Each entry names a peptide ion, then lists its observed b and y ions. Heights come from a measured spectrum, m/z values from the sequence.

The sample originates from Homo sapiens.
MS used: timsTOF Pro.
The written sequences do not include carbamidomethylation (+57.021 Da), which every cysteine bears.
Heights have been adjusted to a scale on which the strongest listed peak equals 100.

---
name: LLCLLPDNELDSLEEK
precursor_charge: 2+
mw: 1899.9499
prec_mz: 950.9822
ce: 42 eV
Mz: [227.18, 387.21, 405.20, 500.29, 518.28, 605.31, 613.37, 710.43, 720.34, 825.45, 833.43, 962.47, 1076.51, 1181.62, 1191.54, 1288.59, 1401.67, 1496.77]
relInt: [26, 100, 30, 39, 21, 20, 62, 18, 16, 24, 11, 17, 22, 29, 20, 48, 4, 4]
ann: ["b2", "b3", "y3", "b4", "y4", "y5", "b5", "b6", "y6", "b7", "y7", "y8", "y9", "b10", "y10", "y11", "y12", "b13"]

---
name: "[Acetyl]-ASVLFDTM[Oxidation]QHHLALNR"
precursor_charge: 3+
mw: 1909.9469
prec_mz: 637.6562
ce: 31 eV
Mz: [300.16, 402.25, 413.24, 430.75, 473.28, 494.78, 568.29, 586.37, 618.82, 663.30, 676.33, 723.43, 749.86, 806.41, 811.90, 855.94, 860.48, 868.92, 1135.58]
relInt: [47, 34, 17, 36, 99, 67, 37, 71, 46, 23, 64, 34, 94, 54, 80, 100, 46, 12, 35]
ann: ["b3", "y3", "b4", "y7++", "y4", "y8++", "y9++", "y5", "y10++", "b11++", "y11++", "y6", "y12++", "y13++", "b14++", "y14++", "y7", "b15++", "y9"]

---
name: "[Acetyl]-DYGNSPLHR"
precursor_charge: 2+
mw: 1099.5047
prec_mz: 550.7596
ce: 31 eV
Mz: [312.18, 321.11, 378.13, 425.26, 492.17, 522.31, 579.20, 609.35, 723.39, 780.41, 789.34, 926.40, 943.47]
relInt: [56, 30, 21, 28, 23, 100, 28, 34, 34, 100, 17, 14, 18]
ann: ["y2", "b2", "b3", "y3", "b4", "y4", "b5", "y5", "y6", "y7", "b7", "b8", "y8"]

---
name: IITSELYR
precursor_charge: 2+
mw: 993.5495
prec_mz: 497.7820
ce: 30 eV
Mz: [227.18, 338.18, 451.27, 544.30, 580.31, 667.34, 768.39, 881.47]
relInt: [25, 42, 33, 21, 17, 27, 100, 33]
ann: ["b2", "y2", "y3", "b5", "y4", "y5", "y6", "y7"]

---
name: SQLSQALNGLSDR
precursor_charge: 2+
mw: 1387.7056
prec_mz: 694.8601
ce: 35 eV
Mz: [216.10, 290.15, 329.18, 377.18, 416.21, 490.26, 544.27, 547.28, 615.31, 661.33, 728.39, 774.41, 845.45, 973.51, 1012.54, 1060.54, 1173.62]
relInt: [28, 19, 43, 26, 33, 24, 18, 25, 25, 51, 46, 100, 45, 16, 23, 35, 33]
ann: ["b2", "y2", "b3", "y3", "b4", "y4", "b5", "y5", "b6", "y6", "b7", "y7", "y8", "y9", "b10", "y10", "y11"]

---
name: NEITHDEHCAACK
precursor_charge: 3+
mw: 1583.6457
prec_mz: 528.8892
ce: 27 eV
Mz: [244.09, 307.14, 373.66, 378.18, 449.22, 458.22, 495.69, 564.22, 609.25, 614.75, 671.29, 710.31, 746.31, 875.35, 976.41, 990.38, 1127.44]
relInt: [69, 57, 35, 32, 38, 29, 48, 87, 43, 100, 73, 36, 23, 28, 34, 37, 30]
ann: ["b2", "y2", "y6++", "y3", "y4", "b4", "y8++", "y9++", "y5", "y10++", "y11++", "b6", "y6", "y7", "b8", "y8", "y9"]

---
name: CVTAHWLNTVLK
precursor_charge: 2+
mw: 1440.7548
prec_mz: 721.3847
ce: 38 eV
Mz: [361.15, 432.19, 569.25, 574.36, 687.44, 755.33, 868.41, 873.52, 982.46, 1010.58, 1081.62, 1083.50, 1182.66]
relInt: [100, 81, 31, 45, 15, 97, 40, 67, 57, 73, 88, 66, 31]
ann: ["b3", "b4", "b5", "y5", "y6", "b6", "b7", "y7", "b8", "y8", "y9", "b9", "y10"]

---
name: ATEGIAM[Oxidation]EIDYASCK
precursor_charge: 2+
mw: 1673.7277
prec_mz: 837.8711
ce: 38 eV
Mz: [302.13, 307.14, 359.16, 394.18, 465.21, 472.24, 543.28, 628.28, 690.31, 743.30, 856.39, 985.43, 1132.46, 1203.50, 1316.59, 1373.61]
relInt: [31, 57, 83, 75, 51, 100, 25, 53, 21, 27, 16, 29, 44, 16, 21, 25]
ann: ["b3", "y2", "b4", "y3", "y4", "b5", "b6", "y5", "b7", "y6", "y7", "y8", "y9", "y10", "y11", "y12"]

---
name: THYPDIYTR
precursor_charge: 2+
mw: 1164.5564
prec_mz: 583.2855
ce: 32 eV
Mz: [239.11, 276.17, 402.18, 439.23, 552.31, 667.34, 764.39, 927.46, 991.45]
relInt: [72, 30, 30, 13, 38, 20, 100, 43, 16]
ann: ["b2", "y2", "b3", "y3", "y4", "y5", "y6", "y7", "b8"]

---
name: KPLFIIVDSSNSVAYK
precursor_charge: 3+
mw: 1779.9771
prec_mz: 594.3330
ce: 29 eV
Mz: [381.21, 384.70, 463.79, 480.28, 486.31, 567.31, 599.39, 681.36, 712.48, 768.39, 778.42, 811.54, 855.42, 926.57, 970.45, 1069.52]
relInt: [53, 26, 76, 67, 28, 22, 41, 100, 44, 40, 63, 52, 40, 60, 14, 58]
ann: ["y3", "y7++", "b8++", "y4", "b4", "y5", "b5", "y6", "b6", "y7", "y14++", "b7", "y8", "b8", "y9", "y10"]

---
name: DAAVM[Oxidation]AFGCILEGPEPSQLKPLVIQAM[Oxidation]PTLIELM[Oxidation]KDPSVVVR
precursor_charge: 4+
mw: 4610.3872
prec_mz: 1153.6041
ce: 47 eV
Mz: [258.11, 357.18, 373.26, 504.21, 523.79, 575.25, 580.33, 656.41, 722.32, 771.44, 779.34, 856.98, 899.53, 939.37, 1030.05, 1052.45, 1165.54, 1241.19, 1401.78]
relInt: [46, 50, 25, 100, 35, 51, 7, 36, 59, 16, 25, 16, 7, 51, 34, 35, 16, 9, 16]
ann: ["b3", "b4", "y3", "b5", "y9++", "b6", "y10++", "y6", "b7", "y7", "b8", "y15++", "y8", "b9", "y18++", "b10", "b11", "y22++", "y12"]

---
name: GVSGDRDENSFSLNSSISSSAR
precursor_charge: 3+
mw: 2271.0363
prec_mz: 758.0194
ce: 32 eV
Mz: [244.13, 333.19, 416.18, 420.22, 454.73, 507.25, 509.22, 511.27, 554.78, 572.28, 582.75, 620.34, 626.27, 628.32, 682.81, 687.31, 707.37, 739.83, 783.34, 794.40, 816.35, 826.86, 908.44, 926.92, 928.94, 930.39, 1014.96, 1017.42, 1021.53, 1058.48, 1108.56, 1164.49, 1251.52, 1364.61]
relInt: [26, 30, 34, 62, 24, 96, 37, 24, 30, 4, 25, 82, 24, 24, 33, 14, 85, 41, 10, 100, 29, 11, 50, 29, 6, 16, 4, 16, 12, 18, 13, 27, 16, 14]
ann: ["b3", "y3", "b5", "y4", "y9++", "y5", "b10++", "y10++", "y11++", "b6", "b11++", "y6", "b12++", "y12++", "b13++", "b7", "y7", "b14++", "b15++", "y8", "b8", "b16++", "y9", "b18++", "y17++", "b9", "y19++", "b10", "y10", "y20++", "y11", "b11", "b12", "b13"]

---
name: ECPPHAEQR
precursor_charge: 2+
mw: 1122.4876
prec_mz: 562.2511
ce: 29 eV
Mz: [432.22, 503.26, 640.32, 692.28, 737.37, 834.42]
relInt: [89, 83, 66, 34, 36, 100]
ann: ["y3", "y4", "y5", "b6", "y6", "y7"]